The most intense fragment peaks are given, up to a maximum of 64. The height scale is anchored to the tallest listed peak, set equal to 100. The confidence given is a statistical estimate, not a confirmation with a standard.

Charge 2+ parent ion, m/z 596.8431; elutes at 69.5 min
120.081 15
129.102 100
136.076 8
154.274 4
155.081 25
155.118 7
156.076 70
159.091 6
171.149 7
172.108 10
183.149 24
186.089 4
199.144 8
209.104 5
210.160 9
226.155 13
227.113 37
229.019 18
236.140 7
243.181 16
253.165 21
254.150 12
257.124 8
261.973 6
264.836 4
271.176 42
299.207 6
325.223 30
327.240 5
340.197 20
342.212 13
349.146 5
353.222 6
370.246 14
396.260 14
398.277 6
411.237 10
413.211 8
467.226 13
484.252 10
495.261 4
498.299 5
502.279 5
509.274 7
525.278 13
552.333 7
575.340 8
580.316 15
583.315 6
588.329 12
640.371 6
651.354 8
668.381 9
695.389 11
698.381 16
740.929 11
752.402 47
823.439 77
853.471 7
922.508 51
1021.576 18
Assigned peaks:
y1 +H 156.076
y2 +A 227.113
y3 +L 340.197
y4 +A 411.237
y5 +N 525.278
y8 +GVA 752.402
y9 +A 823.439
y10 +V 922.508
y11 +V 1021.576
b1 +(carb)-K 172.108
b2 +V 271.176
b3 +V 370.246
b5 +AG 498.299
y2-H2O 209.104
b2-H2O 253.165
b2-NH3 254.150
a2 243.181
precursor-NH3^2+ 588.329
int VV-CO 171.149
int AN 186.089
int VV 199.144
int ANA 257.124
ID: (carb)-KVVAGVANALAH (prob. 90%)
PTMs: carbamylation on the N-terminus
Formula: C52H89N17O15
Precursor error: -0.6 ppm
Intensity explained: 51%
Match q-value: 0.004
Residues the ladder does not order: V6-A7

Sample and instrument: Sample origin: Homo sapiens. Conditions of this sample: material: frontal cortex; clinical group: Alzheimer's disease. Digest: Lys-N. The mass spectrometer used was Orbitrap Eclipse, with HCD as the fragmentation method.